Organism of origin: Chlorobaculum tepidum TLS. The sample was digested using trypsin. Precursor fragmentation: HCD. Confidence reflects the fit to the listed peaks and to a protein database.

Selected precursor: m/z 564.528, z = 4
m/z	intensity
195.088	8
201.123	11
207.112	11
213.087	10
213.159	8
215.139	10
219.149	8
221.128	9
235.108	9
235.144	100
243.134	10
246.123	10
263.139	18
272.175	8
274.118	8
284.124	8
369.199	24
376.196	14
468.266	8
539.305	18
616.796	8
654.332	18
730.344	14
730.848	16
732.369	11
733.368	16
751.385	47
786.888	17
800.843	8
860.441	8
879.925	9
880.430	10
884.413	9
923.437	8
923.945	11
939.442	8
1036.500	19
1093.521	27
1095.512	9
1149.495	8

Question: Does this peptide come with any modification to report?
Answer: The answer is no.

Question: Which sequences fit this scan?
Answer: YVFSWITQHGPGMPDAVGHR - secure

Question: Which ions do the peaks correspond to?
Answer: [(195.088, "internal HG"), (207.112, "internal FS-CO"), (213.087, "internal PD"), (215.139, "internal IT"), (235.108, "internal FS"), (235.144, "a(2)"), (246.123, "internal SW-CO"), (263.139, "b(2)"), (274.118, "internal SW"), (284.124, "internal PDA"), (369.199, "y(3)"), (376.196, "y(7)^2"), (468.266, "y(4)"), (539.305, "y(5)"), (654.332, "y(6)"), (730.344, "y(14)^2"), (730.848, "y(14)^2 M+1"), (733.368, "y(7)-H2O"), (751.385, "y(7)"), (786.888, "y(15)^2"), (879.925, "y(16)^2"), (880.430, "y(16)^2 M+1"), (923.437, "y(17)^2"), (923.945, "y(17)^2 M+1"), (939.442, "y(9)"), (1036.500, "y(10)"), (1093.521, "y(11)")]

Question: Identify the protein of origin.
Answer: Acetate kinase (ackA, Q8KC99), residues 87 to 106.

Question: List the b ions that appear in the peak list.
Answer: b2.

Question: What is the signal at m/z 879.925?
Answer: For m/z 879.925, the assignment is y(16)^2: the last 16 residues (WITQHGPGMPDAVGHR), charge 2+.